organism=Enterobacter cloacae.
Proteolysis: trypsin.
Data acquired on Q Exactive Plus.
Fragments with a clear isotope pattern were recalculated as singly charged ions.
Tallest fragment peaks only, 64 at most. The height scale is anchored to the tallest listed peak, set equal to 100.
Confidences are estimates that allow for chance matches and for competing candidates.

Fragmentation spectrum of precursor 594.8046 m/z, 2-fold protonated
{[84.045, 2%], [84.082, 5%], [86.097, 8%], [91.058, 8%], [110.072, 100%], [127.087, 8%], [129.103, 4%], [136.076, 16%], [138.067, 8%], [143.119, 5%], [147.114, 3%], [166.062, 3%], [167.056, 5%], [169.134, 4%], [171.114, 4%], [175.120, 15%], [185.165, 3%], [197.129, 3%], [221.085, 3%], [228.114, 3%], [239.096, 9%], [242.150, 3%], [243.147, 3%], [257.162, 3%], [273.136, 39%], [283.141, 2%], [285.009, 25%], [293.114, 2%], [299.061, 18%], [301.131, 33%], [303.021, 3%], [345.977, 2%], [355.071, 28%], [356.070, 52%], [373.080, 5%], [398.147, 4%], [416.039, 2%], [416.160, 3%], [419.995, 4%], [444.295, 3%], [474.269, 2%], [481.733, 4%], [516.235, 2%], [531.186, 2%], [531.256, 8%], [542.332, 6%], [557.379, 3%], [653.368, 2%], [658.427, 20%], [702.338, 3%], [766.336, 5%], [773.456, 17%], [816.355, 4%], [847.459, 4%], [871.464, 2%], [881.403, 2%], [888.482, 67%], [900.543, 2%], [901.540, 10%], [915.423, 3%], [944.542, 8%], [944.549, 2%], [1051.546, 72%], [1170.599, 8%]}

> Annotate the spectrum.
175.120,y1+ +R
444.295,y4+ +AVV
557.379,y5+ +L
658.427,y6+ +T
773.456,y7+ +D
888.482,y8+ +D
1051.546,y9+ +Y
301.131,b2+ +HY
416.160,b3+ +D
531.186,b4+ +D
816.355,b7+ +TLA
915.423,b8+ +V
257.162,y2-NH3+
398.147,b3-H2O+
273.136,a2+
143.119,internal AV-CO
171.114,internal AV
86.097,imm L/I
110.072,imm H
136.076,imm Y

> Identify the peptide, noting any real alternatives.
HYDDTLAVVR
Confidence in the match: very high

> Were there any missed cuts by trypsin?
Missed sites: 0.

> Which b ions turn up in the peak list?
b2, b3, b4, b7 and b8.

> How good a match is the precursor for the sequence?
The calculated m/z is 594.8040, so the error is +1.0 ppm.